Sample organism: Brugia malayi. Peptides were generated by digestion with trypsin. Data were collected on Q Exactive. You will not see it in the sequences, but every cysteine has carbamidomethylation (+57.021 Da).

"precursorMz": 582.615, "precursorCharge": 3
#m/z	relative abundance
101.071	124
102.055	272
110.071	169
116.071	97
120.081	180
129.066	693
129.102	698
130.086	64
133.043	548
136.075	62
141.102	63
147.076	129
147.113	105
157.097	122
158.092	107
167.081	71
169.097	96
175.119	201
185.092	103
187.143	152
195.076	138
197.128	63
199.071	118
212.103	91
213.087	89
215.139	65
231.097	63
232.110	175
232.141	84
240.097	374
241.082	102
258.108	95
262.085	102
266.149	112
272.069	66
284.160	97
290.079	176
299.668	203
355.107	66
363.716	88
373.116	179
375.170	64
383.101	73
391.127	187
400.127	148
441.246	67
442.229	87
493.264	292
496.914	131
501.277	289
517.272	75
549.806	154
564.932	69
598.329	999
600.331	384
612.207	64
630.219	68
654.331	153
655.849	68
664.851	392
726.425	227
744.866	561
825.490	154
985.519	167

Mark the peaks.
598.329 -> y6, 744.866 -> y13^2, 133.043 -> immonium C(cam), 664.851 -> y12^2, 600.331 -> y11^2, 240.097 -> b2-H2O, 493.264 -> y9^2, 501.277 -> y5, 102.055 -> a1, 726.425 -> y7, 299.668 -> y6^2, 175.119 -> y1, 391.127 -> internal-CET, 373.116 -> internal-CET-H2O, 290.079 -> internal-CE, 985.519 -> y9, 825.490 -> y8, 549.806 -> y10^2, 187.143 -> internal-TI-CO, 400.127 -> b3-H2O, 496.914 -> y13^3, 101.071 -> immonium Q, 266.149 -> internal-PPA, 158.092 -> y1-NH3, 241.082 -> b2-NH3, 262.085 -> internal-CE-CO, 169.097 -> internal-PA, 258.108 -> b2, 213.087 -> internal-ET-H2O, 363.716 -> y7^2, 232.141 -> y2, 655.849 -> y12-H2O^2, 630.219 -> b5-H2O, 272.069 -> internal-CE-H2O, 215.139 -> internal-TI, 375.170 -> internal-TIC, 231.097 -> internal-ET, 141.102 -> internal-PA-CO, 197.128 -> internal-TI-H2O

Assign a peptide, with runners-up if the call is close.
EQCETICVKPPATGR
Confidence: firm